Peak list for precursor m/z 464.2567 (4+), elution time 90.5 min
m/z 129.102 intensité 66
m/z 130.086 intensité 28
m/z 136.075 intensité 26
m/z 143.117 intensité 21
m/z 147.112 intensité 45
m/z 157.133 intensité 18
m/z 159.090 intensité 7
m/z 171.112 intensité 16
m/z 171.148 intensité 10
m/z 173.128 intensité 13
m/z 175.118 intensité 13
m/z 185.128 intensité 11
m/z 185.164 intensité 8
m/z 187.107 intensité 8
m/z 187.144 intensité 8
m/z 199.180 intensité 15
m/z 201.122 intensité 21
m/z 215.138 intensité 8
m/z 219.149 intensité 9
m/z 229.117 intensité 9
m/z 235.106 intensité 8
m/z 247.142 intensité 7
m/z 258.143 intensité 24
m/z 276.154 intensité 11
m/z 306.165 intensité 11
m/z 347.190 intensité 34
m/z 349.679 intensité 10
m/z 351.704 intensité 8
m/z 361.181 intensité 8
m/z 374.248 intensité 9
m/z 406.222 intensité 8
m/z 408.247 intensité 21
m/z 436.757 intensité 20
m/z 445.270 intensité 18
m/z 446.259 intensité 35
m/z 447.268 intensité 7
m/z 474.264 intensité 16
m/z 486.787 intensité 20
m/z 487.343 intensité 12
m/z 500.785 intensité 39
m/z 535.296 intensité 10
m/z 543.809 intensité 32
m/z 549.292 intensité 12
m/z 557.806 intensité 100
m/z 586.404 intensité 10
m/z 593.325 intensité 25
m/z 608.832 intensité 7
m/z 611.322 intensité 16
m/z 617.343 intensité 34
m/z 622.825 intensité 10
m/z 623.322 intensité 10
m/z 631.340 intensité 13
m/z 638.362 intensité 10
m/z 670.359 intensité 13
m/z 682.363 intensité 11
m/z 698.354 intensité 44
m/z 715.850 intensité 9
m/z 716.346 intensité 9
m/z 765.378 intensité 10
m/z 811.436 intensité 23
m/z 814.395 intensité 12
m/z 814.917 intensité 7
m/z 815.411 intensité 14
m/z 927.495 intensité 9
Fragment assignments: y1 147.112, y2 276.154, y3 347.190, y4 446.259, y5 593.325, b5^2+ 351.704, b6^2+ 408.247, b7^2+ 436.757, b8^2+ 500.785, b9^2+ 557.806, b10^2+ 631.340, y1-H2O 129.102, y1-NH3 130.086, y2-H2O 258.143, b9-NH3^2+ 549.292, b10-NH3^2+ 622.825, parent^2+ 927.495, b10-NH3^2+ isotope 623.322
Call: RIERFLGQNFFVAEK
Estimated confidence: 0.50
Competing matches: RLERFLGQNFFVAEK (confidence 0.50)
I/L variants: identical fragment masses.
Observed mass: 1852.998 Da

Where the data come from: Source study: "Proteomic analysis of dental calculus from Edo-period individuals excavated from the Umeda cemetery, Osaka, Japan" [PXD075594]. Experimental condition: organism: Homo sapiens; material: dental calculus (archaeological). Enzyme used for proteolysis: trypsin. Tandem mass spectra were obtained on Q Exactive Plus by means of HCD fragmentation.